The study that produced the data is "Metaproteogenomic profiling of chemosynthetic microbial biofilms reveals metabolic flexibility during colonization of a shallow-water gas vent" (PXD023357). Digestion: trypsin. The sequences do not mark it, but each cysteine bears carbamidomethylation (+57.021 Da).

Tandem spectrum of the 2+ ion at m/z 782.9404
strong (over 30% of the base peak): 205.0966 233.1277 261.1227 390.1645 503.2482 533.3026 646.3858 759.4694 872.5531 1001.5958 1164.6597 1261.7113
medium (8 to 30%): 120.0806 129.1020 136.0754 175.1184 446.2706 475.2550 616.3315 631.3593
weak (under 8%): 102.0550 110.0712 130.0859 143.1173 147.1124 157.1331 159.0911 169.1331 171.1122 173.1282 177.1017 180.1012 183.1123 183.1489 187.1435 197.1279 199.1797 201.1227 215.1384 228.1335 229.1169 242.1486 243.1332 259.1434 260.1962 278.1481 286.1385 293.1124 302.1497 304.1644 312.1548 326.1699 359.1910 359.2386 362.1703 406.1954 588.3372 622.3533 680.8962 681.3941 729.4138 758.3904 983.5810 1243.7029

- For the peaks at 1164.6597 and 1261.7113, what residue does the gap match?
  The difference is 97.0516, which corresponds to proline (P), residue mass 97.0528.

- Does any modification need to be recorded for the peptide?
  Nope.

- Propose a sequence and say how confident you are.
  {"FGVPYELIISSALR": "99%"}

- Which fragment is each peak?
  imm(E) 102.0550, imm(F) 120.0806, imm(Y) 136.0754, internal VP-CO 169.1331, internal IS-CO 173.1282, y1 175.1184, a2 177.1017, internal IS-H2O 183.1123, internal VP 197.1279, internal IS 201.1227, b2 205.0966, internal EL-CO 215.1384, internal PY-CO 233.1277, internal EL 243.1332, internal PY 261.1227, internal YE 293.1124, b3 304.1644, internal ISSA 359.1910, y3 359.2386, internal PYE 390.1645, internal YEL 406.1954, y4 446.2706, internal PYEL 503.2482, y5 533.3026, internal PYELI 616.3315, y11-H2O^2 622.3533, y11^2 631.3593, y6 646.3858, y12^2 680.8962, y12^2 iso1 681.3941, internal PYELII 729.4138, y7 759.4694, y8 872.5531, y9-H2O 983.5810, y9 1001.5958, y10 1164.6597, y11-H2O 1243.7029, y11 1261.7113

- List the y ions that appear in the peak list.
  y1, y3, y4, y5, y6, y7, y8, y9, y10, y11 and y12.

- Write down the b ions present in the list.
  b2 and b3.

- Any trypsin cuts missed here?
  None.